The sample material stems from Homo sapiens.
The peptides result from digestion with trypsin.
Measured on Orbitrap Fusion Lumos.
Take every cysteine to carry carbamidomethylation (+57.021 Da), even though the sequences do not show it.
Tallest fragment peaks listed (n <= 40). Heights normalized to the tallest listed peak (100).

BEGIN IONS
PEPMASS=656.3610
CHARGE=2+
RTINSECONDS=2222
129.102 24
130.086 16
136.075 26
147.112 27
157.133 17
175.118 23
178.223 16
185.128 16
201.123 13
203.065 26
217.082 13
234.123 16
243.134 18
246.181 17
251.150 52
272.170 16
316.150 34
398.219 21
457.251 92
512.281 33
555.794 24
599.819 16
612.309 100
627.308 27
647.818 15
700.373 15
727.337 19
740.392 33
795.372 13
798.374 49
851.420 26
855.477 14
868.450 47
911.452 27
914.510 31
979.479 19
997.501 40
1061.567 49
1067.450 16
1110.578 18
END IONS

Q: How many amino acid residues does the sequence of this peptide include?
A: Its length is 11 residues.

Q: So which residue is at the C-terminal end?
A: Arginine (R).

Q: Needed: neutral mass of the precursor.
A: 1310.707 Da, i.e. (m/z − 1.00728) × 2.

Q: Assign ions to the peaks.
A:
175.118 y1
251.150 b2
398.219 b3
457.251 y4
512.281 b9 2+
599.819 y10 2+
700.373 y6
855.477 b7
914.510 y8
1061.567 y9

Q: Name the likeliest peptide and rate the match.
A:
- LHFTIKDPANR (99%)
Probable second peptide in the scan: SDLEQLDHEVK (2+), giving y1 147.112, b2 203.065, y2 246.181, b3 316.150, y5 627.308, y6 740.392, y7 868.450, y9 1110.578